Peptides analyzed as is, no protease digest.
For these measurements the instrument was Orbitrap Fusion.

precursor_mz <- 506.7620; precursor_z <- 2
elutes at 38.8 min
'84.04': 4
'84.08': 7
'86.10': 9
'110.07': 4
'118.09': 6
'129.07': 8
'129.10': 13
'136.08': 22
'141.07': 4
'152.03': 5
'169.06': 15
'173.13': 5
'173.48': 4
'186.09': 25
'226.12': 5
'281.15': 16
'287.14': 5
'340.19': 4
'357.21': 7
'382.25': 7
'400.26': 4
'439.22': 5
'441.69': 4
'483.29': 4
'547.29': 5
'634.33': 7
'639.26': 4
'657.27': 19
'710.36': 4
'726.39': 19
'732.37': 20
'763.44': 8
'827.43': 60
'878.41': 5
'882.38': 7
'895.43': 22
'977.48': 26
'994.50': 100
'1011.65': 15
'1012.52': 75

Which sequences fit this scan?
- GQTGKLM(ox)YV: confident, 99%

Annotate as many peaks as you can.
y(1)	118.09
y(2)	281.15
y(6)	726.39
y(7)	827.43
b(2)	186.09
b(3)	287.14
b(7)	732.37
b(8)	895.43
y(7)-CH4SO	763.44
b(2)-NH3	169.06
b(8)-NH3	878.41
b(8)-H2O++	439.22
precursor	1012.52
int(TGKL)	400.26
imm(Q-NH3)	84.04
imm(K-NH3)	84.08
imm(L/I)	86.10
imm(Y)	136.08

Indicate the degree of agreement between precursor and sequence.
The m/z calculates to 506.7602, so the error is +3.5 ppm.

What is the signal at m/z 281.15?
m/z 281.15: y(2), the last 2 residues (YV), charge 1+.